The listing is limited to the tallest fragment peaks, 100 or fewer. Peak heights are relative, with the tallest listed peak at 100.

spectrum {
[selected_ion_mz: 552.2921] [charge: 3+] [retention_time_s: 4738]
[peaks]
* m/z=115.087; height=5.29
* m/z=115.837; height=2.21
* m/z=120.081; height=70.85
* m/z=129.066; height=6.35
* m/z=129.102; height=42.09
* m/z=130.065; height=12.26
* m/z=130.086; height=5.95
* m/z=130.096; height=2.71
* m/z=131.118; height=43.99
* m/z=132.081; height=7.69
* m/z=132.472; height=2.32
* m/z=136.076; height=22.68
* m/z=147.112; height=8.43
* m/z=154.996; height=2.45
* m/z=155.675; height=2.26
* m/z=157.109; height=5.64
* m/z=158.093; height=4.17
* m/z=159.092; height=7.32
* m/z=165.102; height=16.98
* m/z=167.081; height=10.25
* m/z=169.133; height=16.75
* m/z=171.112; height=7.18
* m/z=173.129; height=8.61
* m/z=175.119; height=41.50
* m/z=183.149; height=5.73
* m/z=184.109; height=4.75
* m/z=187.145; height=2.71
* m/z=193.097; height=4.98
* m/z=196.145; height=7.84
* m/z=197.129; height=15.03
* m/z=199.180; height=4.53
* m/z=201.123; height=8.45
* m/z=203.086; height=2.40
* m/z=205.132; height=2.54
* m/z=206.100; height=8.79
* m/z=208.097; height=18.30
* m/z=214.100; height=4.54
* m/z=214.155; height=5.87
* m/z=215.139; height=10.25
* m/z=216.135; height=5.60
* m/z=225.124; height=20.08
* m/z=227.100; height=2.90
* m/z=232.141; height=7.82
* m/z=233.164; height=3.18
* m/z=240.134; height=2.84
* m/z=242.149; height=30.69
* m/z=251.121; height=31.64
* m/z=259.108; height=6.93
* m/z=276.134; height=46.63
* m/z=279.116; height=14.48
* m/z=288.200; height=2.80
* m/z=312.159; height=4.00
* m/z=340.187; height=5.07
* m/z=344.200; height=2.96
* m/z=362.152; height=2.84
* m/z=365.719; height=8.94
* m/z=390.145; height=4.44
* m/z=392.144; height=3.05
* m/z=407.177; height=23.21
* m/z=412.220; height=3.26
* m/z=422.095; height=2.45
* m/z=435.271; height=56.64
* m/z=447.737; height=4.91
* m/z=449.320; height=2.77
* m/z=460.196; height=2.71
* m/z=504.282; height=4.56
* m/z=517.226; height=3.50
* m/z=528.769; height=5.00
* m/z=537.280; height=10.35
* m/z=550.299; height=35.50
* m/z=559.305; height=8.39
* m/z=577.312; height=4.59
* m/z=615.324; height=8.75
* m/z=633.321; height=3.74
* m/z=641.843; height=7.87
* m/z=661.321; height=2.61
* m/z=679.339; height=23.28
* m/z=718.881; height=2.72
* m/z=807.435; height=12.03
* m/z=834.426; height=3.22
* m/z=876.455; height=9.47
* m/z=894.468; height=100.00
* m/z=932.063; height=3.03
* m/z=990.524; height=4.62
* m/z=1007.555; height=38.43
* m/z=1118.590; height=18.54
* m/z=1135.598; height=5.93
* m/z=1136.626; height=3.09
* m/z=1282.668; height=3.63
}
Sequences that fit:
1. LQMFQISKEDFIR, almost certain
Formula: C75H119N19O21S
Calculated mass: 1653.8549 Da
Mass error: -0.2 ppm
Explained intensity: 61%
Species: Priestia megaterium
Order not fixed by the main ion series: L1-Q2
Assignments: 175.12 = y1, 288.20 = y2, 435.27 = y3, 550.30 = y4, 679.34 = y5, 807.44 = y6, 894.47 = y7, 447.74 = y7++, 1007.56 = y8, 504.28 = y8++, 1135.60 = y9, 1282.67 = y10, 641.84 = y10++, 242.15 = b2, 157.11 = y1-H2O, 158.09 = y1-NH3, 876.46 = y7-H2O, 990.52 = y8-NH3, 1118.59 = y9-NH3, 559.31 = y9-H2O++, 633.32 = y10-NH3++, 225.12 = b2-NH3, 214.16 = a2, 173.13 = internal IS-CO, 201.12 = internal IS, 216.14 = internal SK, 251.12 = internal MF-CO, 276.13 = internal FQ, 279.12 = internal MF, 392.14 = internal EDF, 407.18 = internal QMF, 120.08 = imm F

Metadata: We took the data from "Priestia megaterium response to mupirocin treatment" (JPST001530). The sample was taken from Priestia megaterium NBRC 15308 = ATCC 14581. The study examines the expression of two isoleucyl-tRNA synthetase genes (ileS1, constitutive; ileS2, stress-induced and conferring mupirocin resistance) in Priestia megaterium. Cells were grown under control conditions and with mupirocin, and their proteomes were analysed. Recorded for this sample: strain: NBRC 15308 (ATCC 14581). The digesting enzyme was trypsin. Mass spectrometer used: Q Exactive.